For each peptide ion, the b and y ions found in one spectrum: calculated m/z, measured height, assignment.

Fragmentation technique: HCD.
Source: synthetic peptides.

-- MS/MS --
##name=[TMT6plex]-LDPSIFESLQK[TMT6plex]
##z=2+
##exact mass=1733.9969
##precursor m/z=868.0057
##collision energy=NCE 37
mass/charge,int,annotation
343.254,170,b1
376.276,180,y1
458.281,999,b2
504.334,140,y2
555.334,10,b3
617.418,60,y3
642.366,70,b4
704.450,120,y4
755.450,60,b5
833.493,60,y5
902.518,30,b6
980.561,90,y6
1031.561,40,b7
1093.646,20,y7
1118.593,30,b8
1180.677,20,y8
1231.677,20,b9
1277.730,250,y9
1359.736,20,b10
1392.757,40,y10

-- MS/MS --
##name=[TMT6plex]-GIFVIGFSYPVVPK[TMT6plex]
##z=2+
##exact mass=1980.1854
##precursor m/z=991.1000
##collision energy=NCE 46
mass/charge,int,annotation
287.192,509,b1
376.276,240,y1
400.276,669,b2
473.328,689,y2
547.344,999,b3
572.397,60,y3
646.413,609,b4
759.497,180,b5
768.518,30,y5
816.518,240,b6
963.586,80,b7
1050.619,70,b8

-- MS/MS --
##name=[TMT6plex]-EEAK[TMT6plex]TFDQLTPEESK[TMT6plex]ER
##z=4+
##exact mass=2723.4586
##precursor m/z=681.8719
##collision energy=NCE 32
mass/charge,int,annotation
175.119,250,y1
439.251,500,y5^2
640.350,999,b7^2
704.380,500,b8^2
723.393,500,y10^2
760.922,250,b9^2
850.790,500,b16^3

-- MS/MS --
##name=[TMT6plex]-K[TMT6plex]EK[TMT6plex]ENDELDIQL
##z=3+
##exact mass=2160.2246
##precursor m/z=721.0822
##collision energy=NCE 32
mass/charge,int,annotation
132.102,60,y1
260.160,100,y2
601.889,40,b4^2
716.424,180,b6^2
780.945,120,b7^2
837.487,80,b8^2
895.001,999,b9^2
951.543,180,b10^2
1015.572,40,b11^2

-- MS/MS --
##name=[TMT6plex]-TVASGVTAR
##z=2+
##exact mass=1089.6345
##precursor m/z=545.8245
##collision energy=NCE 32
mass/charge,int,annotation
175.119,999,y1
246.156,80,y2
331.185,50,y7^2
331.218,470,b1
347.204,30,y3
430.286,300,b2
501.323,290,b3
503.294,140,y5
588.355,230,b4
590.326,270,y6
645.377,719,b5
661.363,589,y7
744.445,999,b6
760.431,829,y8
845.493,719,b7
916.530,450,b8

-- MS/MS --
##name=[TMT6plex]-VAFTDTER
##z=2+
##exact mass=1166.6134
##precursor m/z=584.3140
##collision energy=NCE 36
mass/charge,int,annotation
175.119,799,y1
304.162,60,y2
329.239,330,b1
400.276,310,b2
405.209,879,y3
520.236,40,y4
547.344,260,b3
621.284,60,y5
648.392,170,b4
763.419,999,b5
768.352,120,y6
839.389,519,y7
864.466,140,b6
993.509,220,b7

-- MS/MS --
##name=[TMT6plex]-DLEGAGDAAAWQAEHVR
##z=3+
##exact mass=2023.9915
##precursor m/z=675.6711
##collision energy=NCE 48
mass/charge,int,annotation
175.119,380,y1
206.127,30,y3^2
274.187,170,y2
345.197,589,b1
411.246,310,y3
458.281,400,b2
540.289,100,y4
587.324,589,b3
611.326,300,y5
644.345,999,b4
715.382,240,b5
739.385,210,y6
772.404,150,b6
887.431,889,b7
925.464,140,y7
958.468,190,b8
996.501,70,y8
1029.505,90,b9
1067.538,30,y9
1100.542,30,b10

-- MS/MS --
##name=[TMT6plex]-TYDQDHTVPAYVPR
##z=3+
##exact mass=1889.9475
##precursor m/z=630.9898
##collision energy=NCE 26
mass/charge,int,annotation
175.119,110,y1
272.172,20,y2
351.700,70,y6^2
495.230,220,b6^2
520.288,70,y9^2
545.754,559,b7^2
595.288,420,b8^2
641.831,40,y11^2
702.393,999,y6
801.462,160,y7
852.394,130,b5
902.509,110,y8

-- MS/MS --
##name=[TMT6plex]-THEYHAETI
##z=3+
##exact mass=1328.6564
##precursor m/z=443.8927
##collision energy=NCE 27
mass/charge,int,annotation
132.102,290,y1
233.150,290,y2
234.642,60,b2^2
299.163,40,b3^2
331.218,20,b1
367.179,40,y6^2
380.695,30,b4^2
449.224,709,b5^2
468.277,60,b2
484.743,480,b6^2
549.264,999,b7^2
597.319,100,b3
599.788,410,b8^2
760.383,160,b4
897.442,20,b5

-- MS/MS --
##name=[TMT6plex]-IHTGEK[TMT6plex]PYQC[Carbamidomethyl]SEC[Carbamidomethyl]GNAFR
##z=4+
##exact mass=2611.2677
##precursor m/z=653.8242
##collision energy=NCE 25
mass/charge,int,annotation
175.119,160,y1
291.184,50,b3^2
319.695,40,b4^2
322.187,70,y2
362.663,120,y6^2
375.566,370,b6^3
384.216,120,b5^2
393.224,110,y3
407.917,70,b7^3
462.271,300,b8^3
470.701,80,y8^2
480.313,120,b2
504.957,959,b9^3
507.267,110,y4
550.716,200,y9^2
558.301,539,b10^3
562.845,999,b6^2
564.289,460,y5
587.312,360,b11^3
630.326,789,b12^3
683.669,200,b13^3
692.903,260,b8^2
711.661,80,y16^3
724.320,809,y6
744.803,240,y12^2
756.932,460,b9^2
764.370,130,b16^3
836.948,120,b10^2
853.362,470,y7
880.464,110,b11^2
940.394,450,y8
944.985,170,b12^2
1016.464,70,y15^2
1100.425,430,y9